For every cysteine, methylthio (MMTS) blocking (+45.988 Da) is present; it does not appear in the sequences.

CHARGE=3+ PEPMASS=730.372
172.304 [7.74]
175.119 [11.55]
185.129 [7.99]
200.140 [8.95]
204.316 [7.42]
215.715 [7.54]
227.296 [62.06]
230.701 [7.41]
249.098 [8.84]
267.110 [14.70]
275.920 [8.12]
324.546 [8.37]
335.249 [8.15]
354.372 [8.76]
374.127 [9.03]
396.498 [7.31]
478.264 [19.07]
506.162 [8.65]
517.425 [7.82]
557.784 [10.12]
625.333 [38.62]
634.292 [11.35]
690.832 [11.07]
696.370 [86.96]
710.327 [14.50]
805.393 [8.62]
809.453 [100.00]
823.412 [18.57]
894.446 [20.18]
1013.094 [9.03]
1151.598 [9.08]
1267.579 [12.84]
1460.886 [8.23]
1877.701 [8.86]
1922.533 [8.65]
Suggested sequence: EHPFAQLAGSDNIIAFTTTR
Probability: 99%
Chemical formula: C97H149N27O31 | Share of listed intensity explained: 65% | Bond coverage: 11 of 19 | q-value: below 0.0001 | Neutral mass: 2188.094 Da | Residues the ladder does not order: E1-H2, P3-Q6, G9-S10, D11-N12
Peak assignments:
172.304 [7.74] [?]
175.119 [11.55] [y1]
185.129 [7.99] [int LA]
200.140 [8.95] [?]
204.316 [7.42] [?]
215.715 [7.54] [?]
227.296 [62.06] [?]
230.701 [7.41] [?]
249.098 [8.84] [b2-H2O]
267.110 [14.70] [b2]
275.920 [8.12] [?]
324.546 [8.37] [?]
335.249 [8.15] [?]
354.372 [8.76] [?]
374.127 [9.03] [?]
396.498 [7.31] [?]
478.264 [19.07] [y4]
506.162 [8.65] [?]
517.425 [7.82] [?]
557.784 [10.12] [?]
625.333 [38.62] [y5]
634.292 [11.35] [b12++]
690.832 [11.07] [b13++]
696.370 [86.96] [y6]
710.327 [14.50] [b6]
805.393 [8.62] [b7-H2O]
809.453 [100.00] [y7]
823.412 [18.57] [b7]
894.446 [20.18] [b8]
1013.094 [9.03] [?]
1151.598 [9.08] [y10]
1267.579 [12.84] [b12]
1460.886 [8.23] [?]
1877.701 [8.86] [?]
1922.533 [8.65] [?]

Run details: The sample under study is from Arabidopsis thaliana. Seedlings in ½ MS or nitrogen-free ½ MS overnight, 50 µM biotin 1 h; streptavidin pull-down, on-bead trypsin digestion; nanoLC C18 120 min gradient, Orbitrap Exploris 480 DDA with FAIMS (CV −45/−60/−75 V). Sample details: strain: Col-0; material: seedlings, 7-day-old; extract: streptavidin pull-down of biotinylated proteins, on-bead trypsin digest. Proteins were digested with trypsin. The spectra come from Orbitrap Exploris 480, and fragmentation was by HCD.